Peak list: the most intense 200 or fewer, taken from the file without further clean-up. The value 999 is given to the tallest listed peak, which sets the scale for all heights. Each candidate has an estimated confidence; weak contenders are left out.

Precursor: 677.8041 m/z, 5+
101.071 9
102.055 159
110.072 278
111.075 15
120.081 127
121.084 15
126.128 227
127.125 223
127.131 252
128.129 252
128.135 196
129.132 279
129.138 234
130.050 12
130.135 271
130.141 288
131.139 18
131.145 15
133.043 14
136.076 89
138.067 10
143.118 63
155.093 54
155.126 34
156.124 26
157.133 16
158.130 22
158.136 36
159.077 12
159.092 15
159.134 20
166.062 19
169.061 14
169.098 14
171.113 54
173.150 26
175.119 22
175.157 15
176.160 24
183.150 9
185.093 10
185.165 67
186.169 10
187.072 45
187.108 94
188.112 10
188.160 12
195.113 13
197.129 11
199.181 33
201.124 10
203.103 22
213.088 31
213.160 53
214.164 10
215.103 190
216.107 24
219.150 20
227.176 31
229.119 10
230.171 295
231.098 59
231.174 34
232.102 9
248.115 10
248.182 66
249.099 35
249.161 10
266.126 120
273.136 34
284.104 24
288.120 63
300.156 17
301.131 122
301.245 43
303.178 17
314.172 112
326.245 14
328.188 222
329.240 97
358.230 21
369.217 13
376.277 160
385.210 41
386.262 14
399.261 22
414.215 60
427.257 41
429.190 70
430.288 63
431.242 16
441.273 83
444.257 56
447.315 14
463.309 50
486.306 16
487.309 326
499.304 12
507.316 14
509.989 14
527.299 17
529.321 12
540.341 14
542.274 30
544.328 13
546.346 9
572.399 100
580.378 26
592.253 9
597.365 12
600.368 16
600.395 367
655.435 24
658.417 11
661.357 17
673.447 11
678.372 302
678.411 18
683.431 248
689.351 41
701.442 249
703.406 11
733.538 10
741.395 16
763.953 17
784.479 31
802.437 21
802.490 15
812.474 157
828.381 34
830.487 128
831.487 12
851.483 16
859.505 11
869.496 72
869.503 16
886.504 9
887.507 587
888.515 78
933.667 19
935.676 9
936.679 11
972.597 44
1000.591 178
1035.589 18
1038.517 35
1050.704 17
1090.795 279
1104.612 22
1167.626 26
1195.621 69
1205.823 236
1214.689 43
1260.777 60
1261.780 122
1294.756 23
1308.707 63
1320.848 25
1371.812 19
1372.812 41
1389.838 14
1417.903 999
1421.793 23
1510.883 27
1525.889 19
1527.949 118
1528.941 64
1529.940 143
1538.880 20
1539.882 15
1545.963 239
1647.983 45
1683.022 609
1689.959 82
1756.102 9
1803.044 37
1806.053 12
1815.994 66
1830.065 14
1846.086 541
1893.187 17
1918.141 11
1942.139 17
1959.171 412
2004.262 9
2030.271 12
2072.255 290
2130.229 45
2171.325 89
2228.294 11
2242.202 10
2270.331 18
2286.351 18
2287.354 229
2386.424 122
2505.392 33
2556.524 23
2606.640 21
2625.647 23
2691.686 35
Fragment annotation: y1 at 376.277, y2 at 733.538, y3 at 1090.795, y4 at 1205.823, y5 at 1320.848, y6 at 1417.903, y7 at 1545.963, y8 at 1683.022, y9 at 1846.086, y10 at 1959.171, y11 at 2072.255, y12 at 2171.325, y13 at 2286.351, b1 at 329.240, b2 at 430.288, b3 at 487.309, b4 at 600.395, b5 at 701.442, b6 at 830.487, b7 at 887.507, b8 at 1000.591, b10 at 1214.689, y7-H2O at 1527.949, y10-NH3 at 1942.139, b5-H2O at 683.431, b6-H2O at 812.474, b7-H2O at 869.496, a1 at 301.245, a4 at 572.399, a5 at 673.447, a6 at 802.490, a8 at 972.597, internal GL-CO at 143.118, internal TG at 159.077, internal EG-H2O at 169.061, internal GL at 171.113, internal PD-CO at 185.093, internal LV-CO at 185.165, internal EG at 187.072, internal VD-CO at 187.108, internal IL-CO at 199.181, internal TE-CO at 203.103, internal PD at 213.088, internal LV at 213.160, internal VD at 215.103, internal IL at 227.176, internal TE at 231.098, internal HQ at 266.126, internal YH-CO at 273.136, internal TEG at 288.120, internal EGL at 300.156, internal YH at 301.131, internal VDV at 314.172, internal VIL at 326.245, internal LVD at 328.188, internal GLVD at 385.210, internal LYH at 414.215, internal LVDV at 427.257, internal YHQ at 429.190, internal DVIL at 441.273, internal ILYH at 527.299, internal LYHQ at 542.274, immonium Q at 101.071, immonium E at 102.055, immonium H at 110.072, immonium Y at 136.076, cleaved tag at 230.171, reporter ion at 126.128, reporter ion at 127.125, reporter ion at 127.131, reporter ion at 128.129, reporter ion at 128.135, reporter ion at 129.132, reporter ion at 129.138, reporter ion at 130.135, reporter ion at 130.141, reporter ion at 131.139, reporter ion at 131.145, immonium H isotope at 111.075, internal LV-CO isotope at 186.169, internal VD-CO isotope at 188.112, internal LV isotope at 214.164, internal VD isotope at 216.107, cleaved tag isotope at 231.174, internal TE isotope at 232.102, b6 isotope at 831.487, b7 isotope at 888.515, y7-H2O isotope at 1528.941
Peptide call: [TMT6plex]-VTGLTEGLVDVILYHQPDDK[TMT6plex]K[TMT6plex]K[TMT6plex]
Probability: 99%
PTMs: a TMT 6/10/11-plex tag on the N-terminus, a TMT 6/10/11-plex tag on K20, a TMT 6/10/11-plex tag on K21 and a TMT 6/10/11-plex tag on K22
Error: +0.0 ppm
Matched intensity: 78%
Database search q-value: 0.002
Observed mass: 3383.984 Da
Residues whose order the peaks leave open: none

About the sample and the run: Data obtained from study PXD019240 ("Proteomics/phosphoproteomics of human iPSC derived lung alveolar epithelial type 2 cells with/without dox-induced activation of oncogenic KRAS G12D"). The biological source of the sample is Homo sapiens. The sample: strain: iPSC line with NKX2-1 GFP and SFTPC tdTomato reporters; material: iPSC-derived alveolar epithelial type 2 cells; genotype: doxycycline-inducible KRAS G12D in AAVS1; extract: whole proteome; tmt mix: doxycycline vs vehicle. The protein sample was treated with trypsin for digestion. Instrument = Q Exactive HF-X. Peaks come from MaxQuant's processed lists, in which most multiply charged fragments are given as 1+.